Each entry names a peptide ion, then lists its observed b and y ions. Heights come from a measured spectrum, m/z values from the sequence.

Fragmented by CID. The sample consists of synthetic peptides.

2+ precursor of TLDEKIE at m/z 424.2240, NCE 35
148.060:2 = y_1
215.139:30 = b_2
330.166:4 = b_3
373.700:2 = y_6^2
389.239:2 = y_3
518.282:6 = y_4
633.309:100 = y_5
700.388:3 = b_6
746.393:1 = y_6

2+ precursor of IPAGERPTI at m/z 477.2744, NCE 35
211.144:3 = b_2
282.181:1 = b_3
372.206:1 = y_7^2
411.727:2 = b_8^2
420.732:100 = y_8^2
468.245:2 = b_5
486.303:1 = y_4
615.346:1 = y_5
672.367:6 = y_6
743.405:14 = y_7
840.457:5 = y_8

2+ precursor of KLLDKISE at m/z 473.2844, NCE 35
148.060:7 = y_1
235.092:38 = y_2
235.652:3 = b_4^2
242.186:12 = b_2
348.177:5 = y_3
355.270:9 = b_3
356.242:3 = b_6^2
399.758:16 = b_7^2
409.237:17 = y_7^2
591.298:24 = y_5
598.392:10 = b_5
704.383:100 = y_6
711.476:28 = b_6
798.508:10 = b_7
817.467:84 = y_7

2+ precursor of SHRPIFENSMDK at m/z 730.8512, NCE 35
225.098:10 = b_2
262.140:16 = y_2
369.706:4 = b_6^2
381.199:35 = b_3
393.180:9 = y_3
434.227:3 = b_7^2
478.252:2 = b_4
480.212:16 = y_4
491.249:14 = b_8^2
534.765:24 = b_9^2
591.336:36 = b_5
594.255:34 = y_5
600.285:11 = b_10^2
618.806:17 = y_10^2
657.798:100 = b_11^2
687.335:14 = y_11^2
723.298:9 = y_6
738.405:18 = b_6
867.447:59 = b_7
870.366:32 = y_7
981.490:28 = b_8
983.450:4 = y_8
1068.522:16 = b_9
1080.503:79 = y_9
1199.563:53 = b_10
1236.604:10 = y_10
1314.590:64 = b_11

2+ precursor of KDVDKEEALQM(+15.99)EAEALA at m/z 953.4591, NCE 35
343.198:2 = b_3
458.225:11 = b_4
514.767:2 = b_9^2
586.320:3 = b_5
715.362:8 = b_6
716.835:5 = b_12^2
750.334:4 = y_7
752.353:8 = b_13^2
816.875:26 = b_14^2
831.898:2 = y_15^2
844.405:25 = b_7
852.393:53 = b_15^2
878.392:12 = y_8
889.412:3 = y_16^2
908.935:100 = b_16^2
915.442:19 = b_8
991.477:2 = y_9
1028.526:34 = b_9
1062.514:3 = y_10
1156.584:17 = b_10
1191.556:2 = y_11
1303.620:7 = b_11
1320.599:2 = y_12
1432.662:5 = b_12
1448.694:10 = y_13
1503.700:3 = b_13
1563.721:2 = y_14
1662.789:3 = y_15
1777.816:1 = y_16

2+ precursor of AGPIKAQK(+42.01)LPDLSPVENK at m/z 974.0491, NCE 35
339.203:6 = b_4
390.198:2 = y_3
467.298:3 = b_5
538.335:8 = b_6
556.303:1 = y_10^2
581.335:1 = b_11^2
586.320:32 = y_5
637.877:2 = b_12^2
641.356:1 = y_11^2
666.393:8 = b_7
673.352:20 = y_6
729.919:1 = b_14^2
740.904:2 = y_13^2
779.454:1 = b_15^2
786.436:42 = y_7
804.951:12 = y_14^2
836.499:32 = b_8
843.975:3 = b_16^2
861.493:2 = y_15^2
900.996:6 = b_17^2
901.463:10 = y_8
910.020:17 = y_16^2
938.531:6 = y_17^2
949.583:91 = b_9
998.515:100 = y_9
1046.636:2 = b_10
1111.599:33 = y_10
1161.663:30 = b_11
1274.747:24 = b_12
1281.705:17 = y_11
1361.779:35 = b_13
1409.763:8 = y_12
1480.801:31 = y_13
1557.900:7 = b_15
1608.896:5 = y_14
1686.943:12 = b_16
1721.980:1 = y_15

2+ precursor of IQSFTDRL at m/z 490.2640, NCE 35
242.150:38 = b_2
288.203:2 = y_2
329.182:6 = b_3
403.230:4 = y_3
424.717:14 = b_7^2
433.722:6 = y_7^2
476.250:2 = b_4
504.278:9 = y_4
651.346:13 = y_5
738.378:100 = y_6
848.426:1 = b_7
866.437:1 = y_7